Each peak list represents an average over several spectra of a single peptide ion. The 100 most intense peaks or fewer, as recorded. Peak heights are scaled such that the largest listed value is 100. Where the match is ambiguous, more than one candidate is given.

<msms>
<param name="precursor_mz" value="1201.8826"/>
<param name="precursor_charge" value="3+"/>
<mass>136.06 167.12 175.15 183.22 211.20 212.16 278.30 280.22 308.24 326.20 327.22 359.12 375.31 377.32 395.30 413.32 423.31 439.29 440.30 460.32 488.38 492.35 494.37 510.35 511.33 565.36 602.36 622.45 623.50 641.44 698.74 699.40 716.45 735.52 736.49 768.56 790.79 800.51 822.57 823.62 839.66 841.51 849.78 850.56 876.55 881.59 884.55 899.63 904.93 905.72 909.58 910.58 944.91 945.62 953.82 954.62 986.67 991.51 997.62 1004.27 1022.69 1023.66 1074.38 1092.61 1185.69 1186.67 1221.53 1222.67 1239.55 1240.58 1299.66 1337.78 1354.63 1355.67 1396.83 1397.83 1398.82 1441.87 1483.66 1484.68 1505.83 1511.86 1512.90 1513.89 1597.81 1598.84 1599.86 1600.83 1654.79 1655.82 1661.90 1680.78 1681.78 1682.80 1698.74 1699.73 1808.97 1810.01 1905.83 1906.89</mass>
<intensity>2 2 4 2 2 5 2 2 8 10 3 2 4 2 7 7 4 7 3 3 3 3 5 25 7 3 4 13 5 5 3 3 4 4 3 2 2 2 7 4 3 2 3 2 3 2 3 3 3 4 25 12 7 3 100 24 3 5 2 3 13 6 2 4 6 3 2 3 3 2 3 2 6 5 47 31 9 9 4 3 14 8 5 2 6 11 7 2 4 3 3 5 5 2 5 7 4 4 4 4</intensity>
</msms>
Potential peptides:
* TSHIYNC[Carbamidomethyl]DTFDENTPPLSDPNYISSLGAATFR, 99%
Modifications: carbamidomethylation on C7 | Molecular formula: C157H231N41O55S | Intensity explained: 63% | Order taken from the database: T1-H3, P16-L17, P20-N21, T30-F31
Fragment annotation:
175.15: y1
423.31: y3
494.37: y4
565.36: y5
622.45: y6
735.52: y7
822.57: y8
909.58: y9
1022.69: y10
1185.69: y11
1396.83: y13
1511.86: y14
1598.84: y15
1808.97: y17
953.82: y18(2+)
1004.27: y19(2+)
326.20: b3
439.29: b4
602.36: b5
716.45: b6
876.55: b7
991.51: b8
1092.61: b9
1239.55: b10
1354.63: b11
1483.66: b12
1597.81: b13
1698.74: b14
308.24: b3-H2O
699.40: b6-NH3
1222.67: b10-NH3
1680.78: b14-H2O
440.30: b4 iso1
623.50: y6 iso1
823.62: y8 iso1
910.58: y9 iso1
1023.66: y10 iso1
1186.67: y11 iso1
1240.58: b10 iso1
1355.67: b11 iso1
1397.83: y13 iso1
1484.68: b12 iso1
1512.90: y14 iso1
1599.86: y15 iso1
1810.01: y17 iso1

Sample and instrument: In terms of species, the sample is from Zea mays. Fragmentation used: HCD. Expect fragment mass errors of up to 0.5 m/z.